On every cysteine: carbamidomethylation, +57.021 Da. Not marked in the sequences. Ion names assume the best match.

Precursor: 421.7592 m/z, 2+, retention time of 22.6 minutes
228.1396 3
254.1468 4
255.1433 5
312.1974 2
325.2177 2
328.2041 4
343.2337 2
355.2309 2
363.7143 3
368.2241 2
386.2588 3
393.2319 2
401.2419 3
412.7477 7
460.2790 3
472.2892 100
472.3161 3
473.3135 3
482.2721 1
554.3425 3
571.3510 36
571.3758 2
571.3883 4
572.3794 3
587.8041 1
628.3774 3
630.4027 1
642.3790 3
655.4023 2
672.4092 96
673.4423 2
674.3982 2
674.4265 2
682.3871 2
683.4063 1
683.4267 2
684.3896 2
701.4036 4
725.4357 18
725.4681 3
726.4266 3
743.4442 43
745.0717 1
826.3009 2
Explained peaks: 472.2892 = y4 | 672.4092 = y6 +TV | 743.4442 = y7 +A | 571.3510 = b6 | 255.1433 = y2-17 | 368.2241 = y3-17 | 725.4357 = y7-18 | 726.4266 = y7-17 | 363.7143 = y7-17^2 | 254.1468 = b3-18 | 412.7477 = prec-18^2 | 401.2419 = internal-TVSL
Peptide candidates:
#1 VATVSLPR [80%]
Observed mass: 841.504 Da

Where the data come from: The study's record names Homo sapiens and Sus scrofa domesticus. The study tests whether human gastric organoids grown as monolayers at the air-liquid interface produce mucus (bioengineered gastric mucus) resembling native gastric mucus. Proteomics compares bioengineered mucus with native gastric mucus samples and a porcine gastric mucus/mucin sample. Protein cleavage by trypsin. These spectra were measured on Bruker Daltonics timsTOF series.